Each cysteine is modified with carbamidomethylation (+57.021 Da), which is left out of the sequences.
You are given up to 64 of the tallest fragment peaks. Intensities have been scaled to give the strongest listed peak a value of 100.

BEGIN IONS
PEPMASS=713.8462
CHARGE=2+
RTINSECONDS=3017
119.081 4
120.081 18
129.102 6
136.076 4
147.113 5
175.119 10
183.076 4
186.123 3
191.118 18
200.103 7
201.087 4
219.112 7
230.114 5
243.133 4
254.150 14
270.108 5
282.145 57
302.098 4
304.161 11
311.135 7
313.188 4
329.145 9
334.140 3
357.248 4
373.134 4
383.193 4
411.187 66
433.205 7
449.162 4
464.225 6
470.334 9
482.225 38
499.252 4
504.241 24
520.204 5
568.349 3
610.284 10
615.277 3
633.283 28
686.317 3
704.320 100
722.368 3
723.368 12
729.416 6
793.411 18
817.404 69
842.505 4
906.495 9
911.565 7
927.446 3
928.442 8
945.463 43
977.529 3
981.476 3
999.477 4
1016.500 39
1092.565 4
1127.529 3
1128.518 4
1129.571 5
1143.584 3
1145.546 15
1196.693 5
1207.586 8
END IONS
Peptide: AN[Ammonia-loss]LEAQIAEAEER (0.70)
Explained peaks: 175.119: y1+ | 183.076: internal EA-H2O | 200.103: internal AQ | 201.087: internal EA | 243.133: internal LE | 254.150: a3+ | 282.145: b3+ | 304.161: y2+ | 311.135: internal EAQ-H2O | 313.188: internal AQI | 329.145: internal EAQ | 383.193: a4+ | 411.187: b4+ | 433.205: y3+ | 464.225: y8-H2O++ | 482.225: b5+ | 504.241: y4+ | 610.284: b6+ | 615.277: y5-H2O+ | 633.283: y5+ | 704.320: y6+ | 723.368: b7+ | 817.404: y7+ | 927.446: y8-H2O+ | 928.442: y8-NH3+ | 945.463: y8+ | 999.477: y9-NH3+ | 1016.500: y9+ | 1127.529: y10-H2O+ | 1128.518: y10-NH3+ | 1145.546: y10+

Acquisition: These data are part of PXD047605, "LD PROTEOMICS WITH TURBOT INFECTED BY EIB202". Biological source: Scophthalmus maximus. The sample: material: liver lipid droplets; time: 48 hours post-injection; treatment: PBS injection (control). Digest: trypsin. The fragmentation method was HCD, and the measurements were made on Q Exactive HF.